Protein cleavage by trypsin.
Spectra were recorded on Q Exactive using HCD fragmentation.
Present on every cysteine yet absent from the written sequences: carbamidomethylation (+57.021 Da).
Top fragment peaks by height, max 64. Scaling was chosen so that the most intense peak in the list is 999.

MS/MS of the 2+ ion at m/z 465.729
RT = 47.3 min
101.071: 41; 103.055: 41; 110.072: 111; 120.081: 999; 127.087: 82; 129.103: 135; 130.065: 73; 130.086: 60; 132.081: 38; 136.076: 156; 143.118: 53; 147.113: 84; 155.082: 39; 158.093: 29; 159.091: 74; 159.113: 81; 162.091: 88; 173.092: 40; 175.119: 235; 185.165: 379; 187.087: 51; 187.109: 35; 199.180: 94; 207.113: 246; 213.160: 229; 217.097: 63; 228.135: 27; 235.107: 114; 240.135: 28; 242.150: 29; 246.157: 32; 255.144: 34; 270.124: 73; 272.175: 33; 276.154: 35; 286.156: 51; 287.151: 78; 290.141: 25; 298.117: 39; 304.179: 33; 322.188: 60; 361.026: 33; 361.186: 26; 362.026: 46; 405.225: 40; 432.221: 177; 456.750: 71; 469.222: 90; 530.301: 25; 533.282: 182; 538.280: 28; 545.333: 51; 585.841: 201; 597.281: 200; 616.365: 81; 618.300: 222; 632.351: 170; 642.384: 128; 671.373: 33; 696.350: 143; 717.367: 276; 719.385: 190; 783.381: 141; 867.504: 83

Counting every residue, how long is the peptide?
7 residues.

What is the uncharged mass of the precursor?
The m/z less the proton mass (1.00728), all multiplied by 2, is 929.443 Da.

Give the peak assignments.
| m/z | ion |
|---|---|
| 175.119 | y1 |
| 322.188 | y2 |
| 469.222 | y3 |
| 597.281 | y4 |
| 696.350 | y5 |
| 783.381 | y6 |
| 235.107 | b2 |
| 158.093 | y1-NH3 |
| 304.179 | y2-H2O |
| 405.225 | y3-CH4SO |
| 533.282 | y4-CH4SO |
| 632.351 | y5-CH4SO |
| 719.385 | y6-CH4SO |
| 217.097 | b2-H2O |
| 207.113 | a2 |
| 101.071 | immonium Q |
| 120.081 | immonium F |

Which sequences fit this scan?
FSVQM(+15.99)FR, almost certain, 99%

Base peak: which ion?
m/z 120.081: immonium F, the immonium ion of phenylalanine.

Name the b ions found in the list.
b2.

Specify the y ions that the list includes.
y1, y2, y3, y4, y5 and y6.

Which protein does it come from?
Uromodulin (UMOD, A0ABI7Z939), residues 549 to 555.